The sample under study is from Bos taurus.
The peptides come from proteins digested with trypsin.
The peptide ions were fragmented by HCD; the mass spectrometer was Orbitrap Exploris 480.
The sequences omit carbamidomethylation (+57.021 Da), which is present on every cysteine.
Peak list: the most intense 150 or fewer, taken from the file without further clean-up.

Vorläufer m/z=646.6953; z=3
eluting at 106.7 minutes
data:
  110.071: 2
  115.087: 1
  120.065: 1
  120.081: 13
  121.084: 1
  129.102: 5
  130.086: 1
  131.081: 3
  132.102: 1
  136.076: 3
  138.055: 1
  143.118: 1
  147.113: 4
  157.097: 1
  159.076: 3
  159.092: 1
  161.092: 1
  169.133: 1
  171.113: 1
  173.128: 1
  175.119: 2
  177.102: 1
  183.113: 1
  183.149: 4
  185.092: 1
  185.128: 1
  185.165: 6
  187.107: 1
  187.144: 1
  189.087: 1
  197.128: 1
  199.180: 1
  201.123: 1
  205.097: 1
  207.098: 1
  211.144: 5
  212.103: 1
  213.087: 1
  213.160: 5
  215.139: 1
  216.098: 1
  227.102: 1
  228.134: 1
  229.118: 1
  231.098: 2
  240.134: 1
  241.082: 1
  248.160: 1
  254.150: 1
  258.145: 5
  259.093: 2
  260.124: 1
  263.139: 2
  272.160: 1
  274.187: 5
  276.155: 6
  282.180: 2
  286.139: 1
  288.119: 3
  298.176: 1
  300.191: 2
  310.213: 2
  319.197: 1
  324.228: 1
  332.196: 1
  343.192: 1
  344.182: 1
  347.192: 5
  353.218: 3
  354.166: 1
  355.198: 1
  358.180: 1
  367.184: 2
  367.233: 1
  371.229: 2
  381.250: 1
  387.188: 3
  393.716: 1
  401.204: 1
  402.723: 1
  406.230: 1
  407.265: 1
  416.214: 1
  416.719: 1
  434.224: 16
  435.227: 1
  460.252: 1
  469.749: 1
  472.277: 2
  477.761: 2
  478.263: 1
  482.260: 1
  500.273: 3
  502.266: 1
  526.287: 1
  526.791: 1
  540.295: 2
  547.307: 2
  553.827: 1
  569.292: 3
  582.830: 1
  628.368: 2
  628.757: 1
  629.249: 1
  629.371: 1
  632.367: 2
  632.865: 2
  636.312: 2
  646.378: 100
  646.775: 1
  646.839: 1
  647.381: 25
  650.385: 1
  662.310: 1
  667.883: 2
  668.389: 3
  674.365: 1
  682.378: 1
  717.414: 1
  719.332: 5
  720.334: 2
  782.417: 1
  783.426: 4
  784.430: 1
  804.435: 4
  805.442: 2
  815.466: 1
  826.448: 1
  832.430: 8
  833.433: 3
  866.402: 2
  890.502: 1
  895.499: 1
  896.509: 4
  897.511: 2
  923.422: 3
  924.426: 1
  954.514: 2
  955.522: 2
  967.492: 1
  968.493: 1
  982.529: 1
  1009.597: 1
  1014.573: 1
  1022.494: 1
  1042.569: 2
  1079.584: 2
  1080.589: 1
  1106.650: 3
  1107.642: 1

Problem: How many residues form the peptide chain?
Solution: Its length is 18 residues.

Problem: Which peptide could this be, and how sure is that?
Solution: SATGRYPVPLLTIYSATK (0.99)

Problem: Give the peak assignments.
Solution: y1-H2O (129.102) | y1-NH3 (130.086) | a2 (131.081) | immonium Y (136.076) | y1 (147.113) | b2 (159.076) | y2 (248.160) | b3 (260.124) | internal VPL (310.213) | y3 (319.197) | internal PLL (324.228) | b7-H2O++ (358.180) | b7++ (367.184) | y4 (406.230) | internal PVPL (407.265) | internal IYSA (435.227) | y10++ (553.827) | y5 (569.292) | b6 (636.312) | y6 (682.378) | y7 (783.426) | y7 isotope (784.430) | a8 (804.435) | a8 isotope (805.442) | b8 (832.430) | b8 isotope (833.433) | y16++ (890.502) | y8 (896.509) | y8 isotope (897.511) | y9 (1009.597) | a10 (1014.573) | b10 (1042.569) | y10 (1106.650)

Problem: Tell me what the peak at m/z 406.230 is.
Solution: m/z 406.230 is identified as y4, representing the last 4 residues (SATK), charge 1+.